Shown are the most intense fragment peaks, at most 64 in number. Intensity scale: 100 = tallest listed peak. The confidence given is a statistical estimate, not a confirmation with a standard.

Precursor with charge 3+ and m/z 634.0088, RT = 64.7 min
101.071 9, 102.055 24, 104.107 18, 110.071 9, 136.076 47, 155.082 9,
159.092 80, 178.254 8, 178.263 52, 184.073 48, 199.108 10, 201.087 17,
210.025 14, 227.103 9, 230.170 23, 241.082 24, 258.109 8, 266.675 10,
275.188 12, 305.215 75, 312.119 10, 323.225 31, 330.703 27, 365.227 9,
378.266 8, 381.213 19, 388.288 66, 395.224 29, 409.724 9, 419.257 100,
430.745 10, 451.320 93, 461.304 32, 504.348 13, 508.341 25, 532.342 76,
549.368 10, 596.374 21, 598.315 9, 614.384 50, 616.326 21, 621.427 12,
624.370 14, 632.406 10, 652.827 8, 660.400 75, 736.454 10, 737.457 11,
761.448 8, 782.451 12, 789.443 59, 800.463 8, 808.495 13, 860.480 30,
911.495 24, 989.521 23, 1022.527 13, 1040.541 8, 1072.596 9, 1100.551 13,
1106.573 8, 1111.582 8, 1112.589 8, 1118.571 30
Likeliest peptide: [+304.2071]-NLQEAEE[-18.0106]WYK[+304.2071] (confidence 90%)
Modifications: a TMTpro tag on the N-terminus, dehydration on E7 and a TMTpro tag on K10
Chemical formula: C75[13C]14H132N16[15N]4O25
Error: +1.2 ppm
Share of listed intensity explained: 60%
Backbone bonds with an ion: 9 of 9
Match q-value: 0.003
Neutral mass: 1899.005 Da
Residues whose order the peaks leave open: none
Fragment assignments:
y1: 451.32
y2: 614.38
y3: 800.46
y4: 911.50
y5: 1040.54
y6: 1111.58
b1: 419.26
b2: 532.34
b3: 660.40
b4: 789.44
b5: 860.48
b6: 989.52
b7: 1100.55
y2-H2O: 596.37
y3-H2O: 782.45
y5-H2O: 1022.53
a2: 504.35
a3: 632.41
a4: 761.45
internal-EA: 201.09
internal-EE[-18.0106]: 241.08
internal-QE: 258.11
internal-AEE[-18.0106]: 312.12
imm Q: 101.07
imm E: 102.06
imm Y: 136.08
imm W: 159.09
tag ion: 305.22
y6 iso1: 1112.59

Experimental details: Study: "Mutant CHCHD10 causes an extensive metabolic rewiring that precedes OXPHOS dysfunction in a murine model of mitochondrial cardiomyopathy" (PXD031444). Sampled organism(s): Mus musculus. Conditions of this sample: material: heart. The proteins had been digested by trypsin. Spectra were acquired by HCD fragmentation; the instrument was Orbitrap Fusion Lumos.